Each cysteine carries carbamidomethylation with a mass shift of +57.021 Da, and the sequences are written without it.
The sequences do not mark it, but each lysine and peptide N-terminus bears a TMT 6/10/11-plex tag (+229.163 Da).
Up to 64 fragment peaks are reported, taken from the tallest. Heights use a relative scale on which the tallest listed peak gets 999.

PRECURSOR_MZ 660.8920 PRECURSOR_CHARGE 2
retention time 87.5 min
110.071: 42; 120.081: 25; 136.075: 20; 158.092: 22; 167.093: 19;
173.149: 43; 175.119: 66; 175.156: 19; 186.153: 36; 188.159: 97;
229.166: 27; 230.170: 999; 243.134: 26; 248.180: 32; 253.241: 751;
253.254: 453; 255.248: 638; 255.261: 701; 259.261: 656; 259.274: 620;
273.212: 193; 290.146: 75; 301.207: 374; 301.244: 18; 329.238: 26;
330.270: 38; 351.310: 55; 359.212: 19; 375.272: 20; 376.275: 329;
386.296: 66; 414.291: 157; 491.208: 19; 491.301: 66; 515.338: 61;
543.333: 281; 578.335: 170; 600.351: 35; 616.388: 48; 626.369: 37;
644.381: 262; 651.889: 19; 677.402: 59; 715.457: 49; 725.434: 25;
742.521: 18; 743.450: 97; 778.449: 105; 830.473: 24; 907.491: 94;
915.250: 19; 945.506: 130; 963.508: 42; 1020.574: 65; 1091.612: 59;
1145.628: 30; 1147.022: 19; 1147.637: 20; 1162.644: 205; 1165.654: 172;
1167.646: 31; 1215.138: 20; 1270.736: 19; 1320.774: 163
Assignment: ALETVSDK, 99%
Modifications: only the fixed ones; Formula: C52[13C]8H103N11[15N]2O19; Calculated mass: 1319.7702 Da; Precursor mass error: -0.6 ppm; Stretches of unproven order: none
Ions assigned: intact tag at 230.170, a1 at 273.212, b1 at 301.207, y1 at 376.275, a2 at 386.296, b2 at 414.291, y2 at 491.301, a3 at 515.338, b3 at 543.333, y3 at 578.335, a4 at 616.388, b4-H2O at 626.369, b4 at 644.381, parent-H2O++ at 651.889, y4 at 677.402, a5 at 715.457, b5-H2O at 725.434, b5 at 743.450, y5 at 778.449, b6 at 830.473, y6 at 907.491, b7 at 945.506, y7 at 1020.574, parent at 1320.774

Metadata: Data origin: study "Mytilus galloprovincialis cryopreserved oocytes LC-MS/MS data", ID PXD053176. Sampled organism(s): Mytilus galloprovincialis. Sample details: material: oocytes; multiplexed conditions: seawater control, DMSO 1.5 M, ethylene glycol 1.5 M, each cryoprotectant with flash freezing or monitored slow freezing; fraction: 3. Proteolysis: trypsin. Mass spectrometer: LTQ Orbitrap Elite.